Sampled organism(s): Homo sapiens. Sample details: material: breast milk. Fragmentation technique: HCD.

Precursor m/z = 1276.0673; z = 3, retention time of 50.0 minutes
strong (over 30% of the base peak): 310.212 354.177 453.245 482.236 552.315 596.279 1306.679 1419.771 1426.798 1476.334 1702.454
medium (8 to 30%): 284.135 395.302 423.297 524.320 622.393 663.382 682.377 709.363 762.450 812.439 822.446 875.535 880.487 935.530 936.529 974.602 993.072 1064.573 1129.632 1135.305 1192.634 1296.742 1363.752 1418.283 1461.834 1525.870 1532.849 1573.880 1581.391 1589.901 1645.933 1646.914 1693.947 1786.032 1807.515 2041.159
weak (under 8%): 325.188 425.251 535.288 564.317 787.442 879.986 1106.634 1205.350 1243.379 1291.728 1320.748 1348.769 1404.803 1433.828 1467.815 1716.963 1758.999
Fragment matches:
  284.135 y2
  310.212 b3
  325.188 int PVQ
  354.177 int PQQ
  395.302 a4
  423.297 b4
  453.245 int PQQV
  482.236 y4
  552.315 int PQQVV
  564.317 int PIPQQ
  596.279 y5
  622.393 int PVQALL
  663.382 int PIPQQV
  709.363 y6
  822.446 y7
  875.535 b8
  935.530 y8
  974.602 b9
  1064.573 y9
  1192.634 y10
  1205.350 y32^3+
  1296.742 y23^2+
  1306.679 y11
  1418.283 y25-NH3^2+
  1419.771 y12
  1426.798 y25^2+
  1467.815 y26-NH3^2+
  1476.334 y26^2+
  1525.870 y27^2+
  1532.849 y13
  1581.391 y28-NH3^2+
  1589.901 y28^2+
  1645.933 y14
  1693.947 y30-NH3^2+
  1702.454 y30^2+
  1716.963 y15
  1758.999 y31^2+
  1786.032 b16
  1807.515 y32^2+
  2041.159 y18
Possible peptides:
#1 VLPIPQQVVPYPQRAVPVQALLLNQELLLNPTHQ [very high]
PTMs: none; Monoisotopic mass: 3825.1669 Da; Mass error: +3.4 ppm; Share of listed intensity explained: 80%; From protein: Beta-casein (CSN2, P05814); Stretches of unproven order: V1-L2, P5-Q6, P10-Y11, P12-V16, P17-Q19, P31-T32, H33-Q34